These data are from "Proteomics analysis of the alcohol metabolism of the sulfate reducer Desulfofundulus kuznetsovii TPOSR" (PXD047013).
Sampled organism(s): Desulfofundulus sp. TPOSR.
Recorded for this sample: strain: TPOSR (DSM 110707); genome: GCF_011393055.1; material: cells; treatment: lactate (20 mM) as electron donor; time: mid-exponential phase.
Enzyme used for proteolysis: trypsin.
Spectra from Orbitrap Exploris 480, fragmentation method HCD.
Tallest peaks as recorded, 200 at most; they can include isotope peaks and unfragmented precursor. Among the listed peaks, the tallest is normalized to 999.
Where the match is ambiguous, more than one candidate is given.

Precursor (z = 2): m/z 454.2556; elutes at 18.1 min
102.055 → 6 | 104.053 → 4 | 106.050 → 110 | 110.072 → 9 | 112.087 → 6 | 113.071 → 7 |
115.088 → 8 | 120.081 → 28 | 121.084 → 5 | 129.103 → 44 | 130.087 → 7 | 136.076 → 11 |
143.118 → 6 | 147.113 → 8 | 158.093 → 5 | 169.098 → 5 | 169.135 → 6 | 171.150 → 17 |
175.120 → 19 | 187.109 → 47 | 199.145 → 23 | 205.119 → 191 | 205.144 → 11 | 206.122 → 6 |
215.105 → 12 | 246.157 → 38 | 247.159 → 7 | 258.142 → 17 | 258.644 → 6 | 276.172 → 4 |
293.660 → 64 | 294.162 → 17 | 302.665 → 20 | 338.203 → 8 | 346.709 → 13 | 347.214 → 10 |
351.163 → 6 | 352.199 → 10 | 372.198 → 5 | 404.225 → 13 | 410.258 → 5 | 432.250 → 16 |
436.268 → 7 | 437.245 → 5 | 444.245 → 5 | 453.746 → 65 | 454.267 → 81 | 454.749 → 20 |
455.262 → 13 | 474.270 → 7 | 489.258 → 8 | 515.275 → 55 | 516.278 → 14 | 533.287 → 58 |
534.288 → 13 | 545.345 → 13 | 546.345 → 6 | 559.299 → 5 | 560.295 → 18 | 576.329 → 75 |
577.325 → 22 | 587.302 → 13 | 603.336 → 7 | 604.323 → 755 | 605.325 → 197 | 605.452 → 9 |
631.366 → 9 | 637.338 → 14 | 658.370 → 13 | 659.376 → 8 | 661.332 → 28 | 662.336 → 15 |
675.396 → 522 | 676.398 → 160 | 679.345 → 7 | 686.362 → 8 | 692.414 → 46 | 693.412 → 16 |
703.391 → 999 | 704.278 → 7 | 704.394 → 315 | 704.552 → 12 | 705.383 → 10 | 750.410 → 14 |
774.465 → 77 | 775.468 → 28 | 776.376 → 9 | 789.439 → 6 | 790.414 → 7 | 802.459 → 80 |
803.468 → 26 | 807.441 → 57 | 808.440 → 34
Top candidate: RAGFTAVVS
Assignment confidence: 0.98
Alternative assignments: none found
Modifications: none | Molecular formula: C40H66N12O12 | Precursor mass error: +4.8 ppm | Cleavages seen: 4 of 8 | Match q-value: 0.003 | Precursor neutral mass: 906.497 Da
Assigned peaks: 106.050: y1, 205.119: y2, 533.287: b5, 604.323: b6, 302.665: b6^2+, 703.391: b7, 352.199: b7^2+, 802.459: b8, 187.109: y2-H2O, 515.275: b5-H2O, 258.142: b5-H2O^2+, 293.660: b6-H2O^2+, 686.362: b7-NH3, 576.329: a6, 675.396: a7, 774.465: a8, 171.150: int VV-CO, 199.145: int VV, 112.087: immonium R-NH3, 120.081: immonium F, 121.084: immonium F iso1, 206.122: y2 iso1, 258.644: b5-H2O^2+ iso1, 294.162: b6-H2O^2+ iso1, 516.278: b5-H2O iso1, 534.288: b5 iso1, 605.325: b6 iso1, 676.398: a7 iso1, 704.394: b7 iso1, 775.468: a8 iso1, 803.468: b8 iso1